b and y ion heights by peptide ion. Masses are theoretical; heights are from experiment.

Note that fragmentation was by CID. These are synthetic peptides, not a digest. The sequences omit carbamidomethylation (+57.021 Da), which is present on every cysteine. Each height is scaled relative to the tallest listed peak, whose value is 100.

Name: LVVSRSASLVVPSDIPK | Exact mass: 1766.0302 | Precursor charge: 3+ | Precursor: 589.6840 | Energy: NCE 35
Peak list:
213.160(3) "b2+", 244.166(5) "y2+", 278.184(1) "b5++", 280.158(1) "y5++", 312.228(2) "b3+",
328.684(19) "y6++", 357.219(1) "b7++", 357.250(1) "y3+", 378.219(11) "y7++", 400.735(1) "b8++",
427.753(2) "y8++", 457.277(21) "b9++", 472.277(2) "y4+", 484.295(2) "y9++", 506.811(68) "b10++",
527.811(3) "y10++", 556.345(67) "b11++", 559.309(3) "y5+", 563.329(1) "y11++", 604.872(1) "b12++",
642.393(2) "b6+", 648.388(5) "b13++", 656.361(100) "y6+", 705.901(1) "b14++", 713.430(3) "b7+",
728.412(3) "y14++", 755.430(35) "y7+", 777.946(24) "y15++", 800.462(2) "b8+", 810.970(2) "b16++",
827.480(6) "y16++", 854.498(10) "y8+", 913.547(8) "b9+", 967.582(1) "y9+", 1012.615(10) "b10+",
1054.614(1) "y10+", 1111.683(6) "b11+", 1125.651(1) "y11+", 1295.768(1) "b13+"

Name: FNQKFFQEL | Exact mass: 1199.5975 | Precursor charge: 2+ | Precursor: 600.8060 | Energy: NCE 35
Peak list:
261.145(12) "y2+", 262.119(17) "b2+", 333.174(1) "b5++", 389.203(18) "y3+", 390.177(15) "b3+",
406.221(1) "y6++", 470.737(10) "b7++", 518.272(33) "b4+", 527.272(19) "y8++", 535.259(100) "b8++",
536.271(45) "y4+", 665.341(23) "b5+", 683.340(20) "y5+", 811.435(20) "y6+", 812.409(44) "b6+",
939.493(25) "y7+", 940.468(67) "b7+", 1053.536(2) "y8+", 1069.510(8) "b8+"

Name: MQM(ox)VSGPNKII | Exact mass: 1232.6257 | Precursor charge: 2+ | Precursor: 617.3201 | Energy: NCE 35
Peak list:
245.186(5) "y2+", 260.106(7) "b2+", 321.203(1) "y6++", 373.281(10) "y3+", 407.142(5) "b3+",
414.253(1) "y8++", 487.324(5) "y4+", 487.771(5) "y9++", 495.231(16) "b9++", 506.210(13) "b4+",
551.773(100) "b10++", 551.800(100) "y10++", 584.377(7) "y5+", 593.242(8) "b5+", 641.398(7) "y6+",
650.264(3) "b6+", 728.430(10) "y7+", 747.316(1) "b7+", 827.499(5) "y8+", 861.359(6) "b8+",
974.534(10) "y9+", 989.454(15) "b9+", 1102.538(4) "b10+", 1102.593(4) "y10+"

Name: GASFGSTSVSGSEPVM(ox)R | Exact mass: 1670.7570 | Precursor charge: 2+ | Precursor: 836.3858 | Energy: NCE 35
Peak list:
322.154(3) "y2+", 363.166(1) "b4+", 420.188(2) "b5+", 421.223(1) "y3+", 439.705(1) "y8++",
489.240(5) "y9++", 507.220(2) "b6+", 518.276(78) "y4+", 583.280(2) "y11++", 608.267(3) "b7+",
626.796(1) "y12++", 647.318(18) "y5+", 655.306(2) "y13++", 695.299(3) "b8+", 728.840(16) "y14++",
734.350(14) "y6+", 772.357(14) "y15++", 791.372(47) "y7+", 794.368(11) "b9+", 807.875(1) "y16++",
878.404(100) "y8+", 881.400(8) "b10+", 938.421(3) "b11+", 977.472(23) "y9+", 1025.453(5) "b12+",
1064.504(30) "y10+", 1154.496(29) "b13+", 1165.552(15) "y11+", 1251.549(1) "b14+", 1252.584(9) "y12+",
1309.605(10) "y13+", 1350.617(4) "b15+", 1456.674(1) "y14+", 1497.653(4) "b16+", 1543.706(1) "y15+"

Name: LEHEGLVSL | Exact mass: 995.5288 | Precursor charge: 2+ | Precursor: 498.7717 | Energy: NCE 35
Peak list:
219.134(52) "y2+", 243.134(1) "b2+", 255.121(1) "b4++", 283.632(1) "b5++", 318.202(7) "y3+",
340.174(1) "b6++", 380.193(3) "b3+", 389.708(2) "b7++", 431.286(2) "y4+", 433.224(22) "b8++",
442.230(1) "y8++", 488.308(1) "y5+", 509.235(2) "b4+", 566.257(1) "b5+", 617.350(1) "y6+",
679.341(17) "b6+", 754.409(2) "y7+", 778.409(100) "b7+", 865.441(22) "b8+", 883.452(2) "y8+"

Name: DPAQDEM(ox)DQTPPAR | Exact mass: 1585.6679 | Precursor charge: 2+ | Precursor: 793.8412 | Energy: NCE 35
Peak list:
246.156(1) "y2+", 284.124(5) "b3+", 343.209(4) "y3+", 412.183(7) "b4+", 440.262(100) "y4+",
466.219(1) "y8++", 527.210(4) "b5+", 541.309(18) "y5+", 652.283(8) "y11++", 656.252(5) "b6+",
669.368(7) "y6+", 687.801(10) "y12++", 736.328(12) "y13++", 784.395(25) "y7+", 803.288(3) "b7+",
918.315(9) "b8+", 931.430(6) "y8+", 1046.373(13) "b9+", 1060.473(7) "y9+", 1147.421(67) "b10+",
1175.500(17) "y10+", 1244.474(2) "b11+", 1303.558(4) "y11+", 1341.526(1) "b12+", 1374.595(1) "y12+",
1412.563(7) "b13+"

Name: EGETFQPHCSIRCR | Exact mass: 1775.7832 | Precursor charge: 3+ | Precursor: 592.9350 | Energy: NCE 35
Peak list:
175.119(1) "y1+", 187.071(1) "b2+", 246.129(1) "y3++", 316.114(1) "b3+", 335.150(1) "y2+",
346.187(2) "y5++", 417.162(1) "b4+", 426.202(3) "y6++", 463.704(1) "b8++", 491.251(1) "y3+",
494.732(2) "y7++", 543.258(73) "y8++", 543.719(73) "b9++", 564.230(2) "b5+", 587.235(100) "b10++",
604.335(1) "y4+", 607.287(28) "y9++", 643.777(1) "b11++", 680.822(18) "y10++", 691.367(1) "y5+",
692.289(1) "b6+", 731.346(12) "y11++", 789.341(1) "b7+", 795.867(3) "y12++", 801.843(1) "b13++",
824.378(1) "y13++", 851.397(1) "y6+", 926.400(1) "b8+", 988.456(1) "y7+", 1086.431(1) "b9+"

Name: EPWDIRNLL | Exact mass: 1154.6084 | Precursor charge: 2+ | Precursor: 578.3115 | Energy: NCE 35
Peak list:
227.103(1) "b2+", 245.186(5) "y2+", 258.169(1) "y4++", 359.229(3) "y3+", 413.182(1) "b3+",
456.222(3) "b7++", 465.264(27) "y7++", 512.764(17) "b8++", 513.790(4) "y8++", 515.330(100) "y4+",
528.209(2) "b4+", 628.414(23) "y5+", 641.293(1) "b5+", 743.441(27) "y6+", 797.394(1) "b6+",
911.437(2) "b7+", 929.520(4) "y7+", 1024.521(1) "b8+", 1026.573(1) "y8+"

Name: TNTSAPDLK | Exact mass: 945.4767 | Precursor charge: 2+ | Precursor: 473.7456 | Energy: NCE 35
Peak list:
147.113(2) "y1+", 216.098(56) "b2+", 236.642(1) "y4++", 260.197(52) "y2+", 272.160(1) "y5++",
317.146(21) "b3+", 366.200(3) "y7++", 375.224(1) "y3+", 404.178(6) "b4+", 423.222(3) "y8++",
475.215(1) "b5+", 543.314(27) "y5+", 572.267(1) "b6+", 630.346(50) "y6+", 687.294(14) "b7+",
731.393(100) "y7+", 800.378(3) "b8+", 845.436(1) "y8+"

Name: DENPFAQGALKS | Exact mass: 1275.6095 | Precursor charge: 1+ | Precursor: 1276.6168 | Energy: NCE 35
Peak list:
359.120(1) "b3+", 418.266(1) "y4+", 456.173(4) "b4+", 475.287(15) "y5+", 603.241(13) "b5+",
603.346(13) "y6+", 674.278(30) "b6+", 674.383(30) "y7+", 802.337(26) "b7+", 821.452(4) "y8+",
859.358(21) "b8+", 918.504(73) "y9+", 930.395(85) "b9+", 1032.547(47) "y10+", 1043.479(100) "b10+",
1161.590(70) "y11+", 1171.574(12) "b11+"

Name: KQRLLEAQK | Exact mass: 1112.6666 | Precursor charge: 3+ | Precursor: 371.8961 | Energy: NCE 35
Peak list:
129.084(29) "b2++", 138.089(1) "y2++", 147.113(9) "y1+", 207.135(1) "b3++", 238.129(1) "y4++",
257.161(4) "b2+", 263.677(2) "b4++", 275.171(3) "y2+", 320.219(6) "b5++", 346.208(13) "y3+",
351.213(23) "y6++", 384.740(10) "b6++", 413.262(5) "b3+", 420.259(20) "b7++", 429.264(7) "y7++",
475.251(22) "y4+", 484.288(44) "b8++", 493.293(100) "y8++", 526.346(4) "b4+", 588.335(2) "y5+",
639.430(1) "b5+", 701.419(1) "y6+", 768.473(1) "b6+", 839.510(2) "b7+", 857.520(1) "y7+"

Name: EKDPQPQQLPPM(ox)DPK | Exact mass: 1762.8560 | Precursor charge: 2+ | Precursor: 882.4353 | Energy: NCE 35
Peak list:
244.166(1) "y2+", 258.145(1) "b2+", 359.193(2) "y3+", 373.172(4) "b3+", 407.212(1) "y7++",
412.201(1) "b7++", 471.242(1) "y8++", 476.230(1) "b8++", 506.228(2) "y4+", 532.772(1) "b9++",
535.271(1) "y9++", 581.299(1) "b10++", 583.797(5) "y10++", 598.283(7) "b5+", 603.281(4) "y5+",
695.336(1) "b6+", 696.353(23) "y12++", 700.333(48) "y6+", 703.343(1) "b12++", 753.867(10) "y13++",
760.856(7) "b13++", 809.383(2) "b14++", 813.417(7) "y7+", 823.394(3) "b7+", 941.476(2) "y8+",
951.453(3) "b8+", 1064.537(33) "b9+", 1069.535(2) "y9+", 1161.590(2) "b10+", 1166.587(26) "y10+",
1258.643(1) "b11+", 1294.646(1) "y11+", 1391.699(11) "y12+", 1405.678(1) "b12+", 1506.726(2) "y13+",
1520.705(100) "b13+", 1617.758(1) "b14+"